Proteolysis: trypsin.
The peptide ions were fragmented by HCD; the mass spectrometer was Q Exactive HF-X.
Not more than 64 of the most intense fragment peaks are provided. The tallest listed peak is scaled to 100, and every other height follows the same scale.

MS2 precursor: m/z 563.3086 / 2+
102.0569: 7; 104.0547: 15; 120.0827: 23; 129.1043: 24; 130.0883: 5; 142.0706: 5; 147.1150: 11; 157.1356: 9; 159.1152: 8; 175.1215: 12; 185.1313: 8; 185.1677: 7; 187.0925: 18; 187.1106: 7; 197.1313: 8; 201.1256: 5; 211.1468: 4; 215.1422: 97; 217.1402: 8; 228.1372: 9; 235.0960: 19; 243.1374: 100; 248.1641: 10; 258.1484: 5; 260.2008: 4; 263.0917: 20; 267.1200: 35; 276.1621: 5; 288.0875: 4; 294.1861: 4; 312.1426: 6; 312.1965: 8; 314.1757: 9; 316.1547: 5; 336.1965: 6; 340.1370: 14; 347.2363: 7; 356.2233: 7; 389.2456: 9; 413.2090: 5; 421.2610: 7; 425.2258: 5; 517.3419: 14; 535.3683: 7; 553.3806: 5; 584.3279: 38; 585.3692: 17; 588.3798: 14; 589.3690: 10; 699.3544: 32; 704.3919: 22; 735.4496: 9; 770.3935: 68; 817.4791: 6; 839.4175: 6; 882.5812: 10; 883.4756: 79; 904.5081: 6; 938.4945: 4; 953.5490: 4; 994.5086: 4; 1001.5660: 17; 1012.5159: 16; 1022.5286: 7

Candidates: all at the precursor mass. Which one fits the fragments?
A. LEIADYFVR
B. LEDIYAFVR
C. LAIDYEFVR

(A)

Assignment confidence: 0.99
Peak identities: 175.12 -> y1 +R; 421.26 -> y3 +FV; 584.33 -> y4 +Y; 699.35 -> y5 +D; 770.39 -> y6 +A; 883.48 -> y7 +I; 1012.52 -> y8 +E; 243.14 -> b2 +LE; 356.22 -> b3 +I; 994.51 -> y8-H2O; 215.14 -> a2; 157.14 -> internal IA-CO; 185.13 -> internal IA; 314.18 -> internal EIA; 102.06 -> imm. E; 120.08 -> imm. F